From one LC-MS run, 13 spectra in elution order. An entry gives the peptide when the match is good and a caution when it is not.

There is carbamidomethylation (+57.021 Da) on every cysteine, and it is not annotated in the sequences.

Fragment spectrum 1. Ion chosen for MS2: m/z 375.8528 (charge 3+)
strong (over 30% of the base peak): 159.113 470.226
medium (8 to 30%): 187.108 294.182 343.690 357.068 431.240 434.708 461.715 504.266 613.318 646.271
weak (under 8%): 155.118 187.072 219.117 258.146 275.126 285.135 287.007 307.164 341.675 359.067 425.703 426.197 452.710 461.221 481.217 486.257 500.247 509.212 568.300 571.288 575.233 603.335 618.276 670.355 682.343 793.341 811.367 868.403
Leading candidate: SVAGENHHFK (prob. 0.99)
PTMs: none; Explained intensity: 63%; Bonds covered: 6 of 9; Source protein: NADP-dependent oxidoreductase domain-containing protein (aq_323, O66660); Measured neutral mass: 1124.537 Da; Order not shown by the fragments: S1-V2, G4-E5, F9-K10
Ions assigned: a2 = 159.11, internal-GE = 187.07, b2 = 187.11, b3 = 258.15, internal-HH = 275.13, internal-HF = 285.14, y2 = 294.18, y5 2+ = 341.68, y7-H2O 2+ = 425.70, b5-H2O = 426.20, y3 = 431.24, y7 2+ = 434.71, y8-H2O 2+ = 461.22, y8-NH3 2+ = 461.72, y8 2+ = 470.23, b9-H2O 2+ = 481.22, y4 = 568.30, y5 = 682.34, y7 = 868.40

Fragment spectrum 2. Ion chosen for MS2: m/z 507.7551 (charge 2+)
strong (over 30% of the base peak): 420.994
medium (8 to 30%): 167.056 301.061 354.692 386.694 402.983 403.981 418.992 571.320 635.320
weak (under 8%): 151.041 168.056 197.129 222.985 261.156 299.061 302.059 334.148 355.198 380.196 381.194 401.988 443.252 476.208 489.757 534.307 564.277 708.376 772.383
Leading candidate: IEHALM(ox)ER (prob. 0.90)
PTMs: oxidation on M6; Explained intensity: 22%; Bonds covered: 3 of 7; Source protein: DUF505 domain-containing protein (aq_752, O66955); Measured neutral mass: 1013.496 Da; Order not shown by the fragments: I1-E2, L5-R8
Ions assigned: y6-CH4SO 2+ = 354.69, b3 = 380.20, y6 2+ = 386.69, y4 = 564.28, y5-CH4SO = 571.32, y5 = 635.32, y6 = 772.38

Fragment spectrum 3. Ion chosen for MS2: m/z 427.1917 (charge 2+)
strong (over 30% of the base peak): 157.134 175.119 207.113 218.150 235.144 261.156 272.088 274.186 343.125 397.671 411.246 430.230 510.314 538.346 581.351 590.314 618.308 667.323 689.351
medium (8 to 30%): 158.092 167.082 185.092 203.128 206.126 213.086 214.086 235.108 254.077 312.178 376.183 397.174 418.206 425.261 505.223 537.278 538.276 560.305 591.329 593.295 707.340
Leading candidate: EMYPDAK (prob. 0.90)
PTMs: none; Explained intensity: 8%; Bonds covered: 3 of 6; Source protein: Quinolinate synthase (nadA, O67730); Measured neutral mass: 852.369 Da; Order not shown by the fragments: E1-M2, P4-D5, A6-K7
Ions assigned: y2 = 218.15, y4 = 430.23, y5 = 593.30

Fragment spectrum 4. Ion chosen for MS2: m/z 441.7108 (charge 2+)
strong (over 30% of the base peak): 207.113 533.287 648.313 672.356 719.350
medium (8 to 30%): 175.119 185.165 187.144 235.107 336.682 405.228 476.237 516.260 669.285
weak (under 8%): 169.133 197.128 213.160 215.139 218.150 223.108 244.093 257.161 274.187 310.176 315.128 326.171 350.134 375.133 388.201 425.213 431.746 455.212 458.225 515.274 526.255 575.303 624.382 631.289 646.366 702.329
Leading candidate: YADQMVR (prob. 0.99)
PTMs: none; Explained intensity: 67%; Bonds covered: 6 of 6; Source protein: Large ribosomal subunit protein uL1 (rplA, O67759); Measured neutral mass: 881.407 Da; Order not shown by the fragments: none
Ions assigned: y1 = 175.12, a2 = 207.11, b2 = 235.11, internal-DQ = 244.09, y2-NH3 = 257.16, y2 = 274.19, internal-ADQ = 315.13, b3 = 350.13, internal-DQM = 375.13, y3-NH3 = 388.20, y3 = 405.23, y4-H2O = 515.27, y4-NH3 = 516.26, y4 = 533.29, y5-NH3 = 631.29, y5 = 648.31, y6-NH3 = 702.33, y6 = 719.35

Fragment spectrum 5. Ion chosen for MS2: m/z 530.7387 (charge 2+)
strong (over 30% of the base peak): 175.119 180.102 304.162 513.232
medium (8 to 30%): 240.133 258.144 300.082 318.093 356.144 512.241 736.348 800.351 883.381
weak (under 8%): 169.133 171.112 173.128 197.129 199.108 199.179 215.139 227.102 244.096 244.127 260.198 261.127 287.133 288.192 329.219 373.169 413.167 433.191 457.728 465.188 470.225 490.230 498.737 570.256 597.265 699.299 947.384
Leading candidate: LM(ox)TEM(ox)FEK (prob. 0.90)
PTMs: oxidation on M2 and oxidation on M5; Explained intensity: 20%; Bonds covered: 4 of 7; Source protein: Putative carboxymethylenebutenolidase (aq_1997, O67802); Measured neutral mass: 1059.463 Da; Order not shown by the fragments: M5-K8
Ions assigned: b2-CH4SO = 197.13, y2-H2O = 258.14, b2 = 261.13, y7-H2O 2+ = 465.19, parent-CH4SO 2+ = 498.74, y4 = 570.26, y5 = 699.30, y6-CH4SO = 736.35, y6 = 800.35, y7-CH4SO = 883.38, y7 = 947.38

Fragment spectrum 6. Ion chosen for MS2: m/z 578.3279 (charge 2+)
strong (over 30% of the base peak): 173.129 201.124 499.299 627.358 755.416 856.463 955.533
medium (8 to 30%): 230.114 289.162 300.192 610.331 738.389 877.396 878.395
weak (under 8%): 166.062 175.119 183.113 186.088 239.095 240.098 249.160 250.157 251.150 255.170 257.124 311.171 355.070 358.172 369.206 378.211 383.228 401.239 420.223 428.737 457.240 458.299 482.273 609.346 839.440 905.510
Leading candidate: LHGINYPITK (prob. 0.60)
Measured neutral mass: 1154.641 Da
Ions assigned: b2 = 251.15, y4 = 458.30, y8 = 905.51

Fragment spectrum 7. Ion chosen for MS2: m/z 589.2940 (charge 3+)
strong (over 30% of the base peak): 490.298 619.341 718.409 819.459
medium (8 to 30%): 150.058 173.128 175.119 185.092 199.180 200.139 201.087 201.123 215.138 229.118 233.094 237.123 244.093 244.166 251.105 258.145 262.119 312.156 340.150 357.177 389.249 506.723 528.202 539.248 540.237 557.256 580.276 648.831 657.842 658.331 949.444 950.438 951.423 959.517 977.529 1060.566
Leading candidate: QDIAEMTGTTVETTIR (prob. 0.99)
PTMs: none; Explained intensity: 62%; Bonds covered: 10 of 15; Source protein: Transcriptional regulator (Crp/Fnr family) (fnr, O66781); Measured neutral mass: 1764.860 Da; Order not shown by the fragments: Q1-D2, A4-E5, M6-T7, G8-T9, T14-I15
Ions assigned: internal-TV-CO = 173.13, y1 = 175.12, internal-AE = 201.09, internal-TV = 201.12, internal-TI = 215.14, internal-DI = 229.12, internal-MT = 233.09, b2 = 244.09, b3-NH3 = 340.15, b3 = 357.18, y3 = 389.25, y4 = 490.30, b5-H2O = 539.25, b5 = 557.26, y5 = 619.34, y6 = 718.41, y7 = 819.46, y9-H2O = 959.52, y9 = 977.53, y10-H2O = 1060.57

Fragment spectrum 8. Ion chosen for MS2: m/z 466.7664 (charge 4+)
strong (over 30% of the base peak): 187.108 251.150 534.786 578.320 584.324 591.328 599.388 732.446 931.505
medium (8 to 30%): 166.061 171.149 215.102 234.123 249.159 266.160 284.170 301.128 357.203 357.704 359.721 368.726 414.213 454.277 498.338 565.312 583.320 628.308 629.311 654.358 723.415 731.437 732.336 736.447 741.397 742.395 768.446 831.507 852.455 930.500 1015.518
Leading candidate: LGGRPILEEYHTLIPR (prob. 0.90)
PTMs: none; Explained intensity: 20%; Bonds covered: 5 of 15; Source protein: Heterodisulfide reductase subunit A (hdrA, O66715); Measured neutral mass: 1863.036 Da; Order not shown by the fragments: G3-Y10, L13-R16
Ions assigned: y6-H2O 2+ = 359.72, y6 2+ = 368.73, y4 = 498.34, y14 3+ = 565.31, y15 3+ = 584.32, y5 = 599.39, y6 = 736.45
Probably co-isolated: DVLHYIAEAVHK, 3+, precursor 465.59. Ions: b2 = 215.10, y2 = 284.17, y4 = 454.28, y5 = 583.32, b5 = 628.31, y6 = 654.36, b6 = 741.40, y8 = 930.50

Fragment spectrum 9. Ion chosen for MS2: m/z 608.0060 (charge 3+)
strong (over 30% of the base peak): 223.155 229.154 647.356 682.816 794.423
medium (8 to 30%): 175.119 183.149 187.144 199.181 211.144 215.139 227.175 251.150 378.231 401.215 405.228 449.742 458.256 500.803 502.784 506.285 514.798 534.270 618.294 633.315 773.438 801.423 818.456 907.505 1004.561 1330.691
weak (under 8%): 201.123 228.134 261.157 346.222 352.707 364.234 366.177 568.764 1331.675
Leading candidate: HILKPDNPLFLEVMR (prob. 0.99)
PTMs: none; Explained intensity: 71%; Bonds covered: 11 of 14; Source protein: DMSO reductase chain B (dmsB1, O67279); Measured neutral mass: 1820.996 Da; Order not shown by the fragments: H1-I2, P5-D6, V13-M14
Ions assigned: y1 = 175.12, internal-PL-CO = 183.15, internal-IL-CO = 199.18, internal-PL = 211.14, a2 = 223.16, internal-IL = 227.18, b2 = 251.15, b3-H2O = 346.22, b6 2+ = 352.71, b3 = 364.23, b7-NH3 2+ = 401.22, y3 = 405.23, b8-NH3 2+ = 449.74, b8 2+ = 458.26, y8 2+ = 502.78, b9-NH3 2+ = 506.29, b9 2+ = 514.80, y4 = 534.27, y5 = 647.36, y6 = 794.42, b7-NH3 = 801.42, b7 = 818.46, y7 = 907.51, y8 = 1004.56, y11 = 1330.69

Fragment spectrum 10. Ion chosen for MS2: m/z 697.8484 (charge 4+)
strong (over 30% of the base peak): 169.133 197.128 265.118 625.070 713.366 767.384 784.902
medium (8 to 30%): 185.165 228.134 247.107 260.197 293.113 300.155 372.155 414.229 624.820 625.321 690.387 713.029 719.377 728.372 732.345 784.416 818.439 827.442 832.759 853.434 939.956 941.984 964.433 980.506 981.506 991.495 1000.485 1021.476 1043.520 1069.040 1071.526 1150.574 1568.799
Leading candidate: EYPVYGVQFHPESVLSEHGMEILK (prob. 0.90)
PTMs: none; Explained intensity: 73%; Bonds covered: 9 of 23; Source protein: Anthranilate synthase component II (trpG, O66825); Measured neutral mass: 2787.364 Da; Order not shown by the fragments: E1-Y2, P3-V4, G6-F9, P11-L15, S16-E17, G19-I22, L23-K24
Ions assigned: internal-PV-CO = 169.13, internal-PV = 197.13, internal-VQ = 228.13, y2 = 260.20, a2 = 265.12, b2 = 293.11, b3-H2O = 372.16, y7 2+ = 414.23, y22 4+ = 624.82, y22 4+ 13C = 625.07, y22 4+ 13C2 = 625.32, y6 = 690.39, y19 3+ = 713.03, y19 3+ 13C = 713.37, y20 3+ = 767.38, y14 2+ = 784.90, y7 = 827.44, y22 3+ = 832.76, y15 2+ = 853.43, y9 = 1043.52, y19 2+ = 1069.04, y20 2+ = 1150.57, y14 = 1568.80

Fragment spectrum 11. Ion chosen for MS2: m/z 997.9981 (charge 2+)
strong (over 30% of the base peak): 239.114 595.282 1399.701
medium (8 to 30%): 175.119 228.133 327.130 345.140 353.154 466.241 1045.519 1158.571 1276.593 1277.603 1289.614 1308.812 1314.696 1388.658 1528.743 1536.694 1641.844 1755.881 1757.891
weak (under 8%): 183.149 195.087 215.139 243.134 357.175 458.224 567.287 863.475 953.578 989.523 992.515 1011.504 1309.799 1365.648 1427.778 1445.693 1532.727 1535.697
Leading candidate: unassigned
Measured neutral mass: 1993.982 Da

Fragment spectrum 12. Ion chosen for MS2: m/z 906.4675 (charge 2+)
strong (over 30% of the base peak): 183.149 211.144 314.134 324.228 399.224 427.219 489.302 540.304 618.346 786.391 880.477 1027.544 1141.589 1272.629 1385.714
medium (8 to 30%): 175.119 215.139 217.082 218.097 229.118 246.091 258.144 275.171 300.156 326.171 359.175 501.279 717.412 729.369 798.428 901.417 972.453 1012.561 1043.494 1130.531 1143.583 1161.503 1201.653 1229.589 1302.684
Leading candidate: TDPIIMNFYVETLQK (prob. 0.99)
PTMs: none; Explained intensity: 76%; Bonds covered: 11 of 14; Source protein: DMSO reductase chain A (dmsA, O67280); Measured neutral mass: 1810.920 Da; Order not shown by the fragments: T1-D2, T12-L13, Q14-K15
Ions assigned: internal-PI-CO = 183.15, internal-PI = 211.14, internal-TL = 215.14, b2 = 217.08, internal-MN-CO = 218.10, internal-VE = 229.12, internal-MN = 246.09, y2-NH3 = 258.14, y2 = 275.17, b3 = 314.13, internal-PII = 324.23, internal-DPI = 326.17, internal-IMN = 359.18, a4 = 399.22, b4 = 427.22, y4 = 489.30, b5 = 540.30, y5 = 618.35, y6 = 717.41, y13 2+ = 798.43, y7 = 880.48, y8 = 1027.54, y9 = 1141.59, y10 = 1272.63, y11 = 1385.71

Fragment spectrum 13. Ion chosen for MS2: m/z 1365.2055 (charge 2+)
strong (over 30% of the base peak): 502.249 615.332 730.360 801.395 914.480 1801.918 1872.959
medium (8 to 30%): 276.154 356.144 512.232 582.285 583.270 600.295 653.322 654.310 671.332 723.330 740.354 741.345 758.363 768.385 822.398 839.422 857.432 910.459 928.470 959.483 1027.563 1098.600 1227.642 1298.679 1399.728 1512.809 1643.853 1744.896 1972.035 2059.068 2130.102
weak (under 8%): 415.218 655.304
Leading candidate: TAIENAASVAGTMLTAEALIADLPEEK (prob. 0.99)
PTMs: none; Explained intensity: 93%; Bonds covered: 20 of 26; Source protein: Chaperonin GroEL (groEL, O67943); Measured neutral mass: 2728.396 Da; Order not shown by the fragments: T1-E4, N5-A6, P24-E25, E26-K27
Ions assigned: y2 = 276.15, internal-PEE = 356.14, b4 = 415.22, y4 = 502.25, b5-NH3 = 512.23, b6-H2O = 582.29, b6-NH3 = 583.27, b6 = 600.30, y5 = 615.33, b7-H2O = 653.32, b7-NH3 = 654.31, b7 = 671.33, y6 = 730.36, b8-H2O = 740.35, b8-NH3 = 741.35, b8 = 758.36, y7 = 801.40, b9-H2O = 839.42, b9 = 857.43, b10-H2O = 910.46, y8 = 914.48, b10 = 928.47, y9 = 1027.56, y10 = 1098.60, y11 = 1227.64, y12 = 1298.68, y13 = 1399.73, y14 = 1512.81, y15 = 1643.85, y16 = 1744.90, y17 = 1801.92, y18 = 1872.96, y19 = 1972.04, y20 = 2059.07, y21 = 2130.10

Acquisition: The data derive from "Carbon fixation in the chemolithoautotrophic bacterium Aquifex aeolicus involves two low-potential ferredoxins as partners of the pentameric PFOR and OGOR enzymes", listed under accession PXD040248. The sample comes from Aquifex aeolicus. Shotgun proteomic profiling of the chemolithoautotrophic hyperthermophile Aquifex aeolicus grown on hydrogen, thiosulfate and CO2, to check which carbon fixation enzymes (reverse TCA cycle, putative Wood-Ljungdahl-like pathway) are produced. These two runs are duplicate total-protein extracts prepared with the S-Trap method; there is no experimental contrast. The sample: strain: VF5; material: cells; medium: SME mineral medium with thiosulfate under H2/CO2; time: late exponential phase; extract: total protein extract (5% SDS), S-Trap digestion. Digestion protease: trypsin. Spectra from Q Exactive, fragmentation method HCD.